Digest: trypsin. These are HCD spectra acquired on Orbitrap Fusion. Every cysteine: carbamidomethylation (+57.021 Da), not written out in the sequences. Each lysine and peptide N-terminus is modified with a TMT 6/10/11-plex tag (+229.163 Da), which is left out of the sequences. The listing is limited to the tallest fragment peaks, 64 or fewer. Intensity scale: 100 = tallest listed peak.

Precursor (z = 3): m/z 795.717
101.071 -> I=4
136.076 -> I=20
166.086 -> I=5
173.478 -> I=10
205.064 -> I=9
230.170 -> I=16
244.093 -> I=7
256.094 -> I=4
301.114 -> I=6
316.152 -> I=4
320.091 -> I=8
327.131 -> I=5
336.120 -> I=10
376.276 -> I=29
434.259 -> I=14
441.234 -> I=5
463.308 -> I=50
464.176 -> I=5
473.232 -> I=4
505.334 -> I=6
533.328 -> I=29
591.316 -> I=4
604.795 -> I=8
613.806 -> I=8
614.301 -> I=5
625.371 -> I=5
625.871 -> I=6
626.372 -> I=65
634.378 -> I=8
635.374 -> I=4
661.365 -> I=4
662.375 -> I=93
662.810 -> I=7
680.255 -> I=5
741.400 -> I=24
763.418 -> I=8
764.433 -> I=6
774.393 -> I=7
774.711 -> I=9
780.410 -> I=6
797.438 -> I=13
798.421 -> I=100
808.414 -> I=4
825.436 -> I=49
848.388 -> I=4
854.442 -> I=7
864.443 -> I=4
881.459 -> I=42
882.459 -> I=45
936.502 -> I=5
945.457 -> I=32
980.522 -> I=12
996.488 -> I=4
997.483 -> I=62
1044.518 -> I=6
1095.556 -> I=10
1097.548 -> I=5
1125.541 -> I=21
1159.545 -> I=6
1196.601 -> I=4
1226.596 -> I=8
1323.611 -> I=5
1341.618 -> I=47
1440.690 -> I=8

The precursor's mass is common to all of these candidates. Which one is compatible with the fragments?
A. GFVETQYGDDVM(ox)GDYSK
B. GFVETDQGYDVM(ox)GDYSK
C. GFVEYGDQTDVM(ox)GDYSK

GFVEYGDQTDVM(ox)GDYSK, listed as C.

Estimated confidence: 0.99
Marked peaks: 101.071: imm. Q | 136.076: imm. Y | 205.064: M(ox)G internal | 230.170: intact tag | 244.093: DQ internal | 301.114: GDQ internal | 316.152: TDV internal | 320.091: M(ox)GD internal | 336.120: YGD internal | 376.276: y1 | 434.259: b2 | 441.234: y6-CH4SO²⁺ | 463.308: y2 | 464.176: YGDQ internal | 473.232: y6²⁺ | 505.334: a3 | 533.328: b3 | 626.372: y3 | 634.378: a4 | 662.375: b4 | 741.400: y4 | 780.410: y5-H2O | 797.438: a5 | 798.421: y5 | 825.436: b5 | 864.443: b6-H2O | 881.459: y6-CH4SO | 882.459: b6 | 945.457: y6 | 980.522: y7-CH4SO | 997.483: b7 | 1044.518: y7 | 1095.556: y8-CH4SO | 1097.548: a8 | 1125.541: b8 | 1159.545: y8 | 1196.601: y9-CH4SO | 1226.596: b9 | 1323.611: b10-H2O | 1341.618: b10 | 1440.690: b11